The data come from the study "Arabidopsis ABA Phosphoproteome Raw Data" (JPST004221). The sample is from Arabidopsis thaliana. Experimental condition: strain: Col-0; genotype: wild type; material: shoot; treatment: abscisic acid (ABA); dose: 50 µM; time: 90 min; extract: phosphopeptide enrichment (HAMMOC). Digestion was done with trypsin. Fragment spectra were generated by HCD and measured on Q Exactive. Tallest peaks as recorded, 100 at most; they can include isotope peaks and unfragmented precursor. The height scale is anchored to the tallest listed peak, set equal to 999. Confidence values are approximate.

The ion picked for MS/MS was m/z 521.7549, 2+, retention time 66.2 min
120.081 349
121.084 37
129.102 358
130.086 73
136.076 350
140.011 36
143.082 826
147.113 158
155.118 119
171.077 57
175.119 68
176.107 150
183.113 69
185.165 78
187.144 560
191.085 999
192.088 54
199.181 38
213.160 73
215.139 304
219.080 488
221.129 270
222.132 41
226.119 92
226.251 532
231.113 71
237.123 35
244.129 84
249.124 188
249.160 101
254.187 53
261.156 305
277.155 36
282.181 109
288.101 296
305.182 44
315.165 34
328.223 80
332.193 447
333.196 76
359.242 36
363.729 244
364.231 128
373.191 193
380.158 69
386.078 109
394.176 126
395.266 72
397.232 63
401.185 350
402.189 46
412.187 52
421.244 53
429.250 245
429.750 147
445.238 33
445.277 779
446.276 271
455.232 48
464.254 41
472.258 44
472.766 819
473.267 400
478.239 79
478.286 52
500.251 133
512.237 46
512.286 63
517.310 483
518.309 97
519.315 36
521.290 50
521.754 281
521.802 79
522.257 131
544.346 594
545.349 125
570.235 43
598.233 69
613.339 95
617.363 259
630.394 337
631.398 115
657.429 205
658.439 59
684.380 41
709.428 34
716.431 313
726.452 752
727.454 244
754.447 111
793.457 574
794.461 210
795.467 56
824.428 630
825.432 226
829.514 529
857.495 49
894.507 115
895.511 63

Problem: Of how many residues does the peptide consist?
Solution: 9 residues.

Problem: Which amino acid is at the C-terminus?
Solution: Lysine, K.

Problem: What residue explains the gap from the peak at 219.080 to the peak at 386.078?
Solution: Spacing 166.998 -> serine (S) with phosphorylation, residue mass 166.998.

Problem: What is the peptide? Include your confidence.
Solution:
#1 SMS(ph)LVLANK (firm)

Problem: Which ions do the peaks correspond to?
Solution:
| m/z | ion |
|---|---|
| 147.113 | y1 |
| 261.156 | y2 |
| 332.193 | y3 |
| 445.277 | y4 |
| 544.346 | y5 |
| 657.429 | y6 |
| 824.428 | y7 |
| 478.239 | y8(2+) |
| 219.080 | b2 |
| 386.078 | b3 |
| 598.233 | b5 |
| 129.102 | y1-18 |
| 130.086 | y1-17 |
| 244.129 | y2-17 |
| 315.165 | y3-17 |
| 726.452 | y7-98 |
| 363.729 | y7-98(2+) |
| 857.495 | y8-98 |
| 429.250 | y8-98(2+) |
| 288.101 | b3-98 |
| 401.185 | b4-98 |
| 500.251 | b5-98 |
| 613.339 | b6-98 |
| 684.380 | b7-98 |
| 191.085 | a2 |
| 570.235 | a5 |
| 472.766 | precursor-98(2+) |
| 521.754 | precursor(2+) |
| 185.165 | internal-LV-28 |
| 213.160 | internal-LV |
| 380.158 | internal-S(ph)LV |
| 192.088 | a2 13C |
| 333.196 | y3 13C |
| 364.231 | y7-98(2+) 13C |
| 402.189 | b4-98 13C |
| 429.750 | y8-98(2+) 13C |
| 446.276 | y4 13C |
| 473.267 | precursor-98(2+) 13C |
| 522.257 | precursor(2+) 13C |
| 545.349 | y5 13C |
| 727.454 | y7-98 13C |
| 825.432 | y7 13C |

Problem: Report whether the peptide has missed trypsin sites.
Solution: No.

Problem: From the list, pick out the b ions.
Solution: b2, b3 and b5.

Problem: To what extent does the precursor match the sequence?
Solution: Against the calculated m/z of 521.7538, the error is +2.2 ppm.

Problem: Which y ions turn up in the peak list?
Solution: y1, y2, y3, y4, y5, y6, y7 and y8.